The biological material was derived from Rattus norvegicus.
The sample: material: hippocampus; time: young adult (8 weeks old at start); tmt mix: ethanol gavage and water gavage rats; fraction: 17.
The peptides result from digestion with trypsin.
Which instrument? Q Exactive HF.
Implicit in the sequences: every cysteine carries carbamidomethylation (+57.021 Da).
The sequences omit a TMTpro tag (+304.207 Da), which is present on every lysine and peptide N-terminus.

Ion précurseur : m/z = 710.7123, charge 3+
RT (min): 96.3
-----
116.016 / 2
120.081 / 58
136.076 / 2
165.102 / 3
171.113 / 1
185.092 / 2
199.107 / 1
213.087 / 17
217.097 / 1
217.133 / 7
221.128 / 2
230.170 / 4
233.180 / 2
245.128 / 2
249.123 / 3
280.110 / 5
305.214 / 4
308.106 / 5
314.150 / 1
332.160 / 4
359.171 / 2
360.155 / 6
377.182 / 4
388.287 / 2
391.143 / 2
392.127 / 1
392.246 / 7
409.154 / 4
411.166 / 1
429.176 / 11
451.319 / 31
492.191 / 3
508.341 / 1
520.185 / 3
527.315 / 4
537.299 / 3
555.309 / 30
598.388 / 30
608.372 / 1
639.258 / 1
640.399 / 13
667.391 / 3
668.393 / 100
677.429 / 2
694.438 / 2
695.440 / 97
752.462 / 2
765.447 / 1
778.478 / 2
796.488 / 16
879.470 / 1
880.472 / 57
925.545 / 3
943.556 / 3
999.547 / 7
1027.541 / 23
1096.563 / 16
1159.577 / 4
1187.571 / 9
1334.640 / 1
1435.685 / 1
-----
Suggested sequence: SYLPDFCFTPFK - 0.99
PTMs: only the fixed ones | Precursor mass error: -0.1 ppm | Matched intensity: 89% | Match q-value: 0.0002 | From protein: GDP-L-fucose synthase (Gfus, G3V762) | Position in protein: 321-332 | Neutral mass: 2129.115 Da
Annotated peaks: 451.32 is y1; 598.39 is y2; 695.44 is y3; 796.49 is y4; 943.56 is y5; 392.25 is b1; 555.31 is b2; 668.39 is b3; 765.45 is b4; 880.47 is b5; 1027.54 is b6; 1187.57 is b7; 1334.64 is b8; 1435.69 is b9; 677.43 is y3-H2O; 778.48 is y4-H2O; 925.55 is y5-H2O; 537.30 is b2-H2O; 527.32 is a2; 640.40 is a3; 999.55 is a6; 1159.58 is a7; 171.11 is internal-TP-CO; 185.09 is internal-PD-CO; 199.11 is internal-TP; 213.09 is internal-PD; 217.13 is internal-PF-CO; 221.13 is internal-FT-CO; 245.13 is internal-PF; 249.12 is internal-FT; 280.11 is internal-FC-CO; 308.11 is internal-FC; 360.16 is internal-PDF; 391.14 is internal-CFT-H2O; 409.15 is internal-CFT; 520.19 is internal-PDFC; 120.08 is immonium F; 136.08 is immonium Y; 305.21 is intact tag